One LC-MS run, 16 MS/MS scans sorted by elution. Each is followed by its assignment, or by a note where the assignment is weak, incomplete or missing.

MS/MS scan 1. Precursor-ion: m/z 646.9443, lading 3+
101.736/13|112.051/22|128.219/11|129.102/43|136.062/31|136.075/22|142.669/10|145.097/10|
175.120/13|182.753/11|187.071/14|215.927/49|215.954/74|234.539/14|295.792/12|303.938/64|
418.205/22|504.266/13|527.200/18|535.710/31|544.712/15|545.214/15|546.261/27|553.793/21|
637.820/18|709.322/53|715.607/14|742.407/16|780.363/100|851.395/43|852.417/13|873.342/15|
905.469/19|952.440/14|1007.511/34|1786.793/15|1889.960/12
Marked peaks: y(1) +R 175.120 | y(3) +NE 418.205 | y(4) +Q 546.261 | y(5) +Y 709.322 | y(6) +A 780.363 | y(7) +A 851.395 | y(8) +T 952.440 | b(9) 873.342 | b(11)(2+) +NT 544.712 | b(11)-H2O(2+) 535.710 | Imm-Y 136.075 | b(11)(2+) M+1 545.214
Call: KNNGGN[Deamidated]GDDNTAAYQNER
Reliability: tentative
Close rivals: KNN[Deamidated]GGNGDDNTAAYQNER - tentative; KN[Deamidated]NGGNGDDNTAAYQNER - doubtful

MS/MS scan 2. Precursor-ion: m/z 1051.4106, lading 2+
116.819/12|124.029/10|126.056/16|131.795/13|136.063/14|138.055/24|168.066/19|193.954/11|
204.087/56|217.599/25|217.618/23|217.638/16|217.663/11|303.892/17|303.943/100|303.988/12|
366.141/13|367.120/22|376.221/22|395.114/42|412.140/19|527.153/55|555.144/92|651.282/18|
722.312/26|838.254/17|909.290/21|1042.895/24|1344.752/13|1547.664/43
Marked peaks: y(3) +TQK 376.221 | y(5) +C[Carbamidomethyl]D 651.282 | y(6) +A 722.312 | y(14) 1547.664 | b(4) 395.114 | b(5) +C[Carbamidomethyl] 555.144 | b(8) +PGE 838.254 | b(9) +A 909.290 | a(4) 367.120 | p-NH3(2+) 1042.895 | internal GGHC[Carbamidomethyl] 412.140
Call: C[Pyro-carbamidomethyl]GGHC[Carbamidomethyl]PGEAQQSQAC[Carbamidomethyl]DTQK
Reliability: doubtful
Close rivals: none

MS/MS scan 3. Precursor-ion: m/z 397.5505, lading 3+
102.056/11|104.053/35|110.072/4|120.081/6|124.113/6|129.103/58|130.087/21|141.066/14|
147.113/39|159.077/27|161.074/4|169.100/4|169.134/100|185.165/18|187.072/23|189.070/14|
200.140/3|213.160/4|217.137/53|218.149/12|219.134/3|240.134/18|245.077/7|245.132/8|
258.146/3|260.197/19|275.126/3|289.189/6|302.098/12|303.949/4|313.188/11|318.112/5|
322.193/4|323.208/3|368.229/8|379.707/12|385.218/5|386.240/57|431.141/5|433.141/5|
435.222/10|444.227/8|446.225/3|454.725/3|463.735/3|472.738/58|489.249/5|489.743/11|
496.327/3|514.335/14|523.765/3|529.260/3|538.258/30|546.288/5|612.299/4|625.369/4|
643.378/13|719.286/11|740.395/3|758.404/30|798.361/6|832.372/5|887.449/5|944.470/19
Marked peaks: y(1) +K 147.113 | y(2) +I 260.197 | y(8)(2+) 446.225 | y(9)(2+) +S 489.743 | y(10)(2+) +L 546.288 | b(2) +VL 213.160 | y(1)-H2O 129.103 | y(1)-NH3 130.087 | a(2) 185.165 | Imm-E 102.056
Call: VLSGEDKSN[Deamidated]IK
Reliability: tentative
Close rivals: none

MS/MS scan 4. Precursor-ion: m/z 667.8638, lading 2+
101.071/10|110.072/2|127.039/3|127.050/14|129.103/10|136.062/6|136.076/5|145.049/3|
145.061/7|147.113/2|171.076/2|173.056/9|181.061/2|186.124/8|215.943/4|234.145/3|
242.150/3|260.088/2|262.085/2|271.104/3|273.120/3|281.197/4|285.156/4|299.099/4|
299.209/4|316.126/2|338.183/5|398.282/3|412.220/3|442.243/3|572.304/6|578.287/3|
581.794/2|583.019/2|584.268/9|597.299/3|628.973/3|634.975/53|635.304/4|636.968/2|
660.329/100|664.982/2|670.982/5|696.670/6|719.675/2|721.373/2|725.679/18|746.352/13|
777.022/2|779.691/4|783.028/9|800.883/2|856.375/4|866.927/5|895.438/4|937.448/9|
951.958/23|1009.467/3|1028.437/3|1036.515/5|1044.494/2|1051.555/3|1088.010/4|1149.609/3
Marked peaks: y(1) +K 147.113 | y(2) +S 234.145 | y(7) 721.373 | y(9) +SE 937.448 | y(10) +V 1036.515 | y(11) +L 1149.609 | b(2) +GK 186.124 | b(3) +L 299.209 | y(1)-H2O 129.103 | b(3)-H2O 281.197
Call: GKLVSESSDVVSK
Reliability: leaning
Close rivals: none

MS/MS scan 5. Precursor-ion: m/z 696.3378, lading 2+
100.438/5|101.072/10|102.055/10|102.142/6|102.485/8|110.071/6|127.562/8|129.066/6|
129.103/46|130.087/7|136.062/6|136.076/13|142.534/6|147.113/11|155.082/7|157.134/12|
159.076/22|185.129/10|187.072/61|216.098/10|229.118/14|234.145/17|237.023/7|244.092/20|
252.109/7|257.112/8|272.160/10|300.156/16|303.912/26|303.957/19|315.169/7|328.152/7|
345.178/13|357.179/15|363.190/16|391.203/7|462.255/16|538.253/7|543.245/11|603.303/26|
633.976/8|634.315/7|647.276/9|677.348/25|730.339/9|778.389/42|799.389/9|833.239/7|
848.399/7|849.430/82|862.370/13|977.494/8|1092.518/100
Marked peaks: y(1) +K 147.113 | y(2) +S 234.145 | y(3) +E 363.190 | y(4) +V 462.255 | y(6) +SQ 677.348 | y(7) +T 778.389 | y(8) +A 849.430 | y(9) +Q 977.494 | y(10) +N[Deamidated] 1092.518 | y(11)(2+) +L 603.303 | b(2) +DA 187.072 | b(3) +L 300.156 | b(5) +N[Deamidated]Q 543.245 | y(1)-H2O 129.103 | y(1)-NH3 130.087 | y(3)-H2O 345.178 | y(10)-NH3(2+) 538.253 | a(2) 159.076 | a(3) 272.160 | internal AL-CO 157.134 | internal AL 185.129 | internal SQ 216.098 | internal LN[Deamidated] 229.118 | internal N[Deamidated]Q 244.092 | internal SQV 315.169 | internal LN[Deamidated]Q 357.179 | Imm-Q 101.072 | Imm-E 102.055
Call: DALN[Deamidated]QATSQVESK
Reliability: confident
Close rivals: none
Modifications: deamidation on N4
Cleavages seen: 10 of 12

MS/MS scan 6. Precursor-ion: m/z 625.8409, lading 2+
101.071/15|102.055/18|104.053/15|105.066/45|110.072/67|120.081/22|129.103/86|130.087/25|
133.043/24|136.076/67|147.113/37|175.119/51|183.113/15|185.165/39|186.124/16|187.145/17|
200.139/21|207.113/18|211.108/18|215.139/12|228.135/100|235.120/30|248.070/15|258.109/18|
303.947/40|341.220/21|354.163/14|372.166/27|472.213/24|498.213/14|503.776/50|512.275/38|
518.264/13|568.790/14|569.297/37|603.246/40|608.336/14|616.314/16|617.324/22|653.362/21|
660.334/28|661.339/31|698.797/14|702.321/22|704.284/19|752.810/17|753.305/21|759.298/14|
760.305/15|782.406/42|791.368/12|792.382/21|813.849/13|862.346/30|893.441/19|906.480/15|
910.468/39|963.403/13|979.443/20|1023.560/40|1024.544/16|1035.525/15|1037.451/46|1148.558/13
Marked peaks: y(1) +K 147.113 | y(5) 653.362 | y(6) +E 782.406 | y(7) +Q 910.468 | y(8) +L 1023.560 | y(8)(2+) 512.275 | y(9)(2+) +N 569.297 | b(2) +LN 228.135 | b(3) +L 341.220 | y(1)-H2O 129.103 | y(1)-NH3 130.087 | y(7)-NH3 893.441 | b(2)-NH3 211.108 | a(2) 200.139 | p-NH3(2+) 617.324 | Imm-Q 101.071 | Imm-E 102.055 | Imm-Y 136.076
Call: LNLQEYQSKK
Reliability: confident
Close rivals: none
Modifications: none
Cleavages seen: 6 of 9

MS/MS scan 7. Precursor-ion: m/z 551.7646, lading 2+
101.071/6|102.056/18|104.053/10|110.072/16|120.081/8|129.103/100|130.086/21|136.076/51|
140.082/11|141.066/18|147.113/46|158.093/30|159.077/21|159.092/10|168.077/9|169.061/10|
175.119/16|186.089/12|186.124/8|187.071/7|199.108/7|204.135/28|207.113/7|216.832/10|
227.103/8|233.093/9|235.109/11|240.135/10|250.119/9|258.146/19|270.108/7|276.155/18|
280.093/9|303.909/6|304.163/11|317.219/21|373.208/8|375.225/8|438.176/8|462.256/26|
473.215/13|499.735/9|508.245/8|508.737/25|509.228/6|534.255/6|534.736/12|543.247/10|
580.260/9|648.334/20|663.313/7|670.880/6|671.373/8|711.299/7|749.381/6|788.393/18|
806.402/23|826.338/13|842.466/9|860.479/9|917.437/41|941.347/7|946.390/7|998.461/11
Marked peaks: y(1) +K 147.113 | y(2) +E 276.155 | y(3) +V 375.225 | y(4) +S 462.256 | y(5) +W 648.334 | y(6) +T 749.381 | y(7) +G 806.402 | y(8) +E[Dehydrated] 917.437 | b(2) +NA 186.089 | y(1)-H2O 129.103 | y(1)-NH3 130.086 | y(2)-H2O 258.146 | y(7)-H2O 788.393 | b(2)-H2O 168.077 | b(2)-NH3 169.061 | b(3)-NH3 280.093 | a(2) 158.093 | p-NH3(2+) 543.247 | internal E[Dehydrated]GT 270.108 | Imm-E 102.056 | Imm-W 159.092
Call: NAE[Dehydrated]GTWSVEK
Reliability: fairly confident
Close rivals: none
Modifications: dehydration on E3
Cleavages seen: 8 of 9

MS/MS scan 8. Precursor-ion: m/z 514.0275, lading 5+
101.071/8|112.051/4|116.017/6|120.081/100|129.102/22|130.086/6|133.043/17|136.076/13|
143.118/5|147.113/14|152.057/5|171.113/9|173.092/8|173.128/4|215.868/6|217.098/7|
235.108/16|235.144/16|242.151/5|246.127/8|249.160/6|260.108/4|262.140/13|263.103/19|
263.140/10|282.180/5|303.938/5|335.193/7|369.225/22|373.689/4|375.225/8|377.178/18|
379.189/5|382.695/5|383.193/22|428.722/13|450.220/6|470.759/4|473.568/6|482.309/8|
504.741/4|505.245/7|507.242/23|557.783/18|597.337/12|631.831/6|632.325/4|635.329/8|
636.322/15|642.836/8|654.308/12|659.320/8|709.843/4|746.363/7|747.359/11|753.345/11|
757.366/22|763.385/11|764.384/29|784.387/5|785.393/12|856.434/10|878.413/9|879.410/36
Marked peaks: y(1) +K 147.113 | y(3) +ST 335.193 | y(4) +D 450.220 | y(5) +G 507.242 | y(6) +F 654.308 | b(11)(2+) 659.320 | b(12)(2+) +T 709.843 | b(12)(3+) 473.568 | y(1)-H2O 129.102 | y(1)-NH3 130.086 | y(4)-NH3(2+) 217.098 | b(7)-NH3 856.434 | b(7)-NH3(2+) 428.722 | Imm-F 120.081 | Imm-C(cam) 133.043
Call: LKDELHHSGWNTC[Carbamidomethyl]SSC[Carbamidomethyl]FGDSTK
Reliability: fairly confident
Close rivals: none
Modifications: carbamidomethylation on C13 and carbamidomethylation on C16
Cleavages seen: 7 of 21

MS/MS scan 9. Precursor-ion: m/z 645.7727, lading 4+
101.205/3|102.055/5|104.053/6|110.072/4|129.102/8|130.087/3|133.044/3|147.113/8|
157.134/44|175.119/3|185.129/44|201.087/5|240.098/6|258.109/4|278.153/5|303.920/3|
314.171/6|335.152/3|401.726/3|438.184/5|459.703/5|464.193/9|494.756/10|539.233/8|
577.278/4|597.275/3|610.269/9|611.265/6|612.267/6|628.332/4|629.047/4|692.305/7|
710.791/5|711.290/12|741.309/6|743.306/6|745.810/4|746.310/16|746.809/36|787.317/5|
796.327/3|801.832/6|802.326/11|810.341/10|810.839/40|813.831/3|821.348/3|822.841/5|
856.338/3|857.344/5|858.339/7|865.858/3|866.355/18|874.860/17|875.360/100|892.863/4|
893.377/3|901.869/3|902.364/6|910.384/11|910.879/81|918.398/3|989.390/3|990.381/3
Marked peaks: y(1) +R 175.119 | y(2) +C[Carbamidomethyl] 335.152 | y(3) +E 464.193 | y(4) +I 577.278 | y(5) +D 692.305 | y(6) +E 821.348 | y(7) +P 918.398 | y(7)(2+) 459.703 | b(14)(2+) 796.327 | b(9)-H2O 989.390 | b(9)-NH3 990.381 | b(14)-H2O(2+) 787.317 | b(15)-H2O(2+) 822.841 | a(1) 102.055 | Imm-H 110.072 | Imm-C(cam) 133.044
Call: EN[Deamidated]GGDRETFTHVC[Carbamidomethyl]SAPEDIEC[Carbamidomethyl]R
Reliability: leaning
Close rivals: none

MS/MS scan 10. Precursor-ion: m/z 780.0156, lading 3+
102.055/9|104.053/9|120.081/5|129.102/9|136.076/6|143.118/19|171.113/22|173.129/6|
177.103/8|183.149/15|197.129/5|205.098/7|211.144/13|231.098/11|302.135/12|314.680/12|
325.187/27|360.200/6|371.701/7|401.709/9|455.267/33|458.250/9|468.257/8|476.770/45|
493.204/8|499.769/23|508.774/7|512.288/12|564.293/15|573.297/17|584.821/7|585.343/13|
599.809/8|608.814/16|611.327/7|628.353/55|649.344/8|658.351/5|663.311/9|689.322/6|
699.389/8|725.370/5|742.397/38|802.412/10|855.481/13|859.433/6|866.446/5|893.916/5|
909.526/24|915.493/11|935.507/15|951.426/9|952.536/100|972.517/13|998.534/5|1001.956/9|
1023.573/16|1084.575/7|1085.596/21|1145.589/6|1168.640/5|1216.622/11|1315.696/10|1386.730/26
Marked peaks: y(15)(2+) 893.916 | y(16)(2+) +N[Deamidated] 951.426 | y(17)(2+) +T 1001.956 | b(2) +GF 205.098 | a(2) 177.103 | Imm-E 102.055 | Imm-M 104.053 | Imm-F 120.081
Call: GFMTN[Deamidated]GADIDEC[Carbamidomethyl]KVIHDVC[Carbamidomethyl]R
Reliability: tentative
Close rivals: none

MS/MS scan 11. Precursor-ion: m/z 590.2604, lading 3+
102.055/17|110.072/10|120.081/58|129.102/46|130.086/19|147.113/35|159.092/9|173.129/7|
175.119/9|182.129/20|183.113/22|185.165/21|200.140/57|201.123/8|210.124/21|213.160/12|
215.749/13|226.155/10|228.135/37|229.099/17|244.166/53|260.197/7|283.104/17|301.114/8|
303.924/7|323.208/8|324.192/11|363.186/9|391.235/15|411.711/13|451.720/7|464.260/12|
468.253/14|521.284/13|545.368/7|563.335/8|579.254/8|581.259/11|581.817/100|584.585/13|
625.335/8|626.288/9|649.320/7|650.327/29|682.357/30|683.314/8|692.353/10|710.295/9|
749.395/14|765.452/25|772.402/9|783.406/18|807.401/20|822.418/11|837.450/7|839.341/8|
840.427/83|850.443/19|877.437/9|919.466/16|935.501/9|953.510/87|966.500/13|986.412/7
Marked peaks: y(1) +K 147.113 | y(3) +SE 363.186 | y(5) +SM 581.259 | y(6) +E 710.295 | y(7) +E 839.341 | y(8) +F 986.412 | y(10)(2+) +HK 626.288 | y(11)(2+) +N 683.314 | y(1)-H2O 129.102 | y(1)-NH3 130.086 | a(2) 229.099 | p-NH3(3+) 584.585 | Imm-E 102.055 | Imm-H 110.072 | Imm-F 120.081
Call: C[Pyro-carbamidomethyl]LFNHKFEESMSEK
Reliability: leaning
Close rivals: none

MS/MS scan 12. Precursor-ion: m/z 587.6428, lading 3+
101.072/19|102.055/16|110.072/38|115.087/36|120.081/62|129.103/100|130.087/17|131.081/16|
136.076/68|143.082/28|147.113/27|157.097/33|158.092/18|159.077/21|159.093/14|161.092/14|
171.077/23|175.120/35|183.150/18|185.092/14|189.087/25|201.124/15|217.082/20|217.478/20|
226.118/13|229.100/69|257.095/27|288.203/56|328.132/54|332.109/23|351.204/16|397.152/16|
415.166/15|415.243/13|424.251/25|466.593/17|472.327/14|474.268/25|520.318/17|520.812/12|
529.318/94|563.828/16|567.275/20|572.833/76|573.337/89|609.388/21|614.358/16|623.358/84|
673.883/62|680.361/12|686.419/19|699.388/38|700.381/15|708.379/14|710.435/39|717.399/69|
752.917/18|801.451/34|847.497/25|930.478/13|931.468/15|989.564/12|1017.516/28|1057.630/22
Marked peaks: y(1) +R 175.120 | y(2) +L 288.203 | y(4) +LA 472.327 | y(5) +H 609.388 | y(6) +T 710.435 | y(7) +H 847.497 | y(7)(2+) 424.251 | y(9) +PL 1057.630 | y(9)(2+) 529.318 | y(10)(2+) +S 572.833 | y(11)(2+) +T 623.358 | y(12)(2+) +T 673.883 | y(13)(2+) +S 717.399 | y(14)(2+) +A 752.917 | b(2) +C[Pyro-carbamidomethyl]I 257.095 | b(3) +A 328.132 | b(4) +S 415.166 | y(1)-NH3 158.092 | y(7)-H2O(2+) 415.243 | y(9)-H2O(2+) 520.318 | y(9)-NH3(2+) 520.812 | y(10)-H2O(2+) 563.828 | y(11)-H2O(2+) 614.358 | b(4)-H2O 397.152 | a(2) 229.100 | internal AS-CO 131.081 | internal SP-CO 157.097 | internal AS 159.077 | internal ST-CO 161.092 | internal ST-H2O 171.077 | internal SP 185.092 | internal ST 189.087 | Imm-H 110.072 | y(10)(2+) M+1 573.337
Call: C[Pyro-carbamidomethyl]IASTTSPLHTHLALR
Reliability: leaning
Close rivals: none

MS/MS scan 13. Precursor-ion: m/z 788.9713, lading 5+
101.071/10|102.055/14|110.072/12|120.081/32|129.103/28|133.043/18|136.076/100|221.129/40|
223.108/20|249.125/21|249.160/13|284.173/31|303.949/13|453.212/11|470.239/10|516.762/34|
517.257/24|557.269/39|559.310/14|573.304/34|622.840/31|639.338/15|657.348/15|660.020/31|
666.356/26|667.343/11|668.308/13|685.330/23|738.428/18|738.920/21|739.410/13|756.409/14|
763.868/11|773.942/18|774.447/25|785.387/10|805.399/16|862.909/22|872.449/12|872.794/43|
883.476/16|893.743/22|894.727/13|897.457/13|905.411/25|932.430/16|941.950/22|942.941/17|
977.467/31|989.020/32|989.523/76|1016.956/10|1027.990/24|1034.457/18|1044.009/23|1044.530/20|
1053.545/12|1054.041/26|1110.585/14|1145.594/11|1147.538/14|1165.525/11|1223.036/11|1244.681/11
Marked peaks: y(2) +HK 284.173 | y(4) +AD 470.239 | y(5) +S 557.269 | y(6) +Q 685.330 | y(8) +GY 905.411 | y(8)(2+) 453.212 | y(9) +E 1034.457 | y(10) +L 1147.538 | y(13)(2+) +HEI 763.868 | y(16)(2+) +NEI 941.950 | y(17)(2+) +A 977.467 | y(18)(2+) +T 1027.990 | y(20)(2+) +DC[Carbamidomethyl] 1165.525 | y(21)(2+) +D 1223.036 | b(2) +TF 249.125 | b(6) 756.409 | b(8)(2+) +FE 516.762 | b(9) +I 1145.594 | b(9)(2+) 573.304 | b(10) +V 1244.681 | b(10)(2+) 622.840 | b(11)(2+) +S 666.356 | b(13)(2+) +YD 805.399 | b(14)(2+) +D 862.909 | b(15)(2+) +C[Carbamidomethyl] 942.941 | b(22)(3+) 893.743 | y(1)-H2O 129.103 | y(6)-NH3 668.308 | b(11)-H2O(2+) 657.348 | a(2) 221.129 | Imm-Q 101.071 | Imm-E 102.055 | Imm-H 110.072 | Imm-F 120.081 | Imm-C(cam) 133.043 | Imm-Y 136.076
Call: TFKELHFEIVSYDDC[Carbamidomethyl]TANEIHEILEGYQSADHK via the M+2 peak
Reliability: confident
Close rivals: none
Modifications: carbamidomethylation on C15
Cleavages seen: 21 of 32

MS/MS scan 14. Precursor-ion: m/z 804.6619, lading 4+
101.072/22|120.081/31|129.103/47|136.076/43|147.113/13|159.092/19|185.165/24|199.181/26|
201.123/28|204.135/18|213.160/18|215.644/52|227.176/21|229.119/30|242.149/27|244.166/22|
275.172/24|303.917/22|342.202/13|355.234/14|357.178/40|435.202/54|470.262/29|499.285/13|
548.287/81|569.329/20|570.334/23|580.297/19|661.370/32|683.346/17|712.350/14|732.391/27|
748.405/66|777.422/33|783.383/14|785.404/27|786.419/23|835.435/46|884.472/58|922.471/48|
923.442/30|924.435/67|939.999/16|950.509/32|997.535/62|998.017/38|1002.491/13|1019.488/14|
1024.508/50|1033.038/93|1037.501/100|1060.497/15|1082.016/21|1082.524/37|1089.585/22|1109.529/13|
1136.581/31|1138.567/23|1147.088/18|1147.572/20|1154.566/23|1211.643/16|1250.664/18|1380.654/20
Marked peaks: y(1) +K 147.113 | y(2) +G 204.135 | y(3) +A 275.172 | y(4) +C[Carbamidomethyl] 435.202 | y(5) +L 548.287 | y(6) +I 661.370 | y(7) +S 748.405 | y(8) +S 835.435 | y(9) +S 922.471 | y(10) +D 1037.501 | y(18)(2+) 1002.491 | b(2) +VL 213.160 | b(3) +E 342.202 | b(7) 785.404 | b(8) +V 884.472 | b(9)(2+) +I 499.285 | b(11) +VD 1211.643 | b(13)(2+) +WR 777.422 | b(16)(2+) +PLD 939.999 | b(18)(2+) +DA 1033.038 | b(19)(2+) +L 1089.585 | b(20)(2+) +D 1147.088 | y(1)-H2O 129.103 | y(10)-H2O 1019.488 | b(18)-NH3(2+) 1024.508 | b(20)-NH3(2+) 1138.567 | a(2) 185.165 | internal IL-CO 199.181 | internal SI 201.123 | internal IL 227.176 | internal EV 229.119 | Imm-W 159.092
Call: VLEKDAEVIVDWRPLDDALDSSSILC[Carbamidomethyl]AGK via the M+1 peak
Reliability: confident
Close rivals: none
Modifications: carbamidomethylation on C26
Cleavages seen: 19 of 28

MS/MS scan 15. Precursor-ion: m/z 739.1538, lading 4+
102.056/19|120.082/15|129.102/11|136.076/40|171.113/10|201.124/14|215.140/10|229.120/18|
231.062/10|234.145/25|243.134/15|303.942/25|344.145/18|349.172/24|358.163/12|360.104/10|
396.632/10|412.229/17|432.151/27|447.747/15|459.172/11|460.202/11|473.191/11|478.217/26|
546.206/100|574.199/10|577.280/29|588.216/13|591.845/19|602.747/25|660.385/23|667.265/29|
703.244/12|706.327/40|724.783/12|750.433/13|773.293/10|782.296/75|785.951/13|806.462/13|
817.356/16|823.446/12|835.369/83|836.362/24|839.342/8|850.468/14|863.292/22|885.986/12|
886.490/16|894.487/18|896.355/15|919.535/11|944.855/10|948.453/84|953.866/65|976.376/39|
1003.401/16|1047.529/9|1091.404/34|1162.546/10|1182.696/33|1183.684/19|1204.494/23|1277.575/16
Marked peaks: nothing assigned
Call: unidentified

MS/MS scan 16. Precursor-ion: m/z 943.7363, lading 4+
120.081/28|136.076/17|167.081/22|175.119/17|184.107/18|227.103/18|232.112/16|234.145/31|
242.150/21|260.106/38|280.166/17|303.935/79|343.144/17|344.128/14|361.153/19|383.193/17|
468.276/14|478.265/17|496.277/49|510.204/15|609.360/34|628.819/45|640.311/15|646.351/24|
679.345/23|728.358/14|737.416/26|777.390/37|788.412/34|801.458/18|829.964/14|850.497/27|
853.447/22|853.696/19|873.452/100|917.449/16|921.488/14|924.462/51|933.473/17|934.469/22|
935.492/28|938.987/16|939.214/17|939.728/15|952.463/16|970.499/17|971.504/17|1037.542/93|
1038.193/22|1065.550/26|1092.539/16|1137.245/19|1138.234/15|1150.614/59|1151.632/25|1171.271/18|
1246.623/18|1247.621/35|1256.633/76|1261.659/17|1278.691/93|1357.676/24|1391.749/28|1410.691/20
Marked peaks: y(1) +R 175.119 | y(6) 788.412 | y(7) +E 917.449 | y(10) +PEI 1256.633 | y(10)(2+) 628.819 | y(11) +T 1357.676 | y(11)(2+) 679.345 | y(16)(2+) 970.499 | y(27)(3+) 1038.193 | y(30)(3+) +PSL 1137.245 | b(2) +QM 260.106 | b(3) +T 361.153 | b(3)-H2O 343.144 | b(3)-NH3 344.128 | b(6)-H2O 640.311 | b(20)-NH3(2+) 1092.539 | a(2) 232.112 | p-NH3(4+) 938.987 | Imm-F 120.081
Call: QMTPSLPEAFLDKGVTDLQEVITPEIEPLDC[Carbamidomethyl]KR via the M+2 peak
Reliability: fairly confident
Close rivals: none
Modifications: carbamidomethylation on C31
Cleavages seen: 9 of 32

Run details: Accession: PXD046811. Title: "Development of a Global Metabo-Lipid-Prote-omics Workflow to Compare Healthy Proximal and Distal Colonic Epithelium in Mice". The sample was sourced from Mus musculus. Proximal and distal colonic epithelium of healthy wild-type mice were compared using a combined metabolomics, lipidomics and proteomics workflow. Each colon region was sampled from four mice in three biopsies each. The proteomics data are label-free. Conditions of this sample: genotype: wild type; health: healthy. The proteins were cleaved with trypsin. Fragmentation: HCD; instrument: Q Exactive HF-X.